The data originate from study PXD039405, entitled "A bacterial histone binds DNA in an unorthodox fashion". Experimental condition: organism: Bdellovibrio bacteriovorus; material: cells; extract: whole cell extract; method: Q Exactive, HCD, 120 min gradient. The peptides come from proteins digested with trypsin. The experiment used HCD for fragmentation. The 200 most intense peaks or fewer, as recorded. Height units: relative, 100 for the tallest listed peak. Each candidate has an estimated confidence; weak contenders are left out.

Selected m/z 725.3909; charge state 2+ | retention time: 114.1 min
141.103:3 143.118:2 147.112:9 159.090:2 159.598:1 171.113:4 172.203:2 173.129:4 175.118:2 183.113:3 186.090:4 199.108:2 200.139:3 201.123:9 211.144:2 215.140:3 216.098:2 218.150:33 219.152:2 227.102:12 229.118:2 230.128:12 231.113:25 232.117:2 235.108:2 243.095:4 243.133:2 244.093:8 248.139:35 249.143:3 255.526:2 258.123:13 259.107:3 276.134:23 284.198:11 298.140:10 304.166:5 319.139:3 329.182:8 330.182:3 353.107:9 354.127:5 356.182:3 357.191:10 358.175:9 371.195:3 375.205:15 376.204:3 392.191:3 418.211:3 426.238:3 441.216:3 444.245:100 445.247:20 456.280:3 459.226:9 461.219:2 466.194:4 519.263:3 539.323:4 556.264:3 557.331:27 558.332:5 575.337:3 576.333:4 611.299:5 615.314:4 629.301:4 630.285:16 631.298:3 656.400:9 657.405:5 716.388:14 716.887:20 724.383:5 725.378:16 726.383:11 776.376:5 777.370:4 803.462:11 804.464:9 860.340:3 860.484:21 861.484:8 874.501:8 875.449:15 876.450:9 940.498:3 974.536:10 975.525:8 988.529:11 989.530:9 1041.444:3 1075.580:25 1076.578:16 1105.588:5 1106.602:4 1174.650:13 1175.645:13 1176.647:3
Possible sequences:
#1 QFVTNGFVLPEAK 99%
PTMs: none
Bonds covered: 10 of 12
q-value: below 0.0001
Protein: Prolyl oligopeptidase family protein (Bd3466, Q6MHS4)
Position in protein: 176-188
Neutral mass: 1448.767 Da
Peaks accounted for:
| m/z | ion |
|---|---|
| 147.112 | y1 |
| 199.108 | int PE-CO |
| 200.139 | y2-H2O |
| 201.123 | y2-NH3 |
| 211.144 | int LP |
| 216.098 | int TN |
| 218.150 | y2 |
| 219.152 | y2 isotope |
| 227.102 | int PE |
| 248.139 | a2 |
| 249.143 | a2 isotope |
| 258.123 | b2-H2O |
| 259.107 | b2-NH3 |
| 276.134 | b2 |
| 298.140 | int PEA |
| 304.166 | int GFV |
| 319.139 | int NGF |
| 329.182 | y3-H2O |
| 330.182 | y3-H2O isotope |
| 357.191 | b3-H2O |
| 358.175 | b3-NH3 |
| 375.205 | b3 |
| 376.204 | b3 isotope |
| 418.211 | int NGFV |
| 426.238 | y4-H2O |
| 444.245 | y4 |
| 445.247 | y4 isotope |
| 459.226 | b4-NH3 |
| 539.323 | y5-H2O |
| 557.331 | y5 |
| 558.332 | y5 isotope |
| 629.301 | b6-H2O |
| 630.285 | b6-NH3 |
| 656.400 | y6 |
| 657.405 | y6 isotope |
| 716.388 | p-H2O^2+ |
| 716.887 | p-NH3^2+ |
| 776.376 | b7-H2O |
| 803.462 | y7 |
| 804.464 | y7 isotope |
| 860.484 | y8 |
| 861.484 | y8 isotope |
| 875.449 | b8-H2O |
| 876.450 | b8-H2O isotope |
| 974.536 | y9 |
| 988.529 | b9-H2O |
| 989.530 | b9-H2O isotope |
| 1075.580 | y10 |
| 1076.578 | y10 isotope |
| 1174.650 | y11 |
| 1175.645 | y11 isotope |
| 1176.647 | y11 2nd isotope |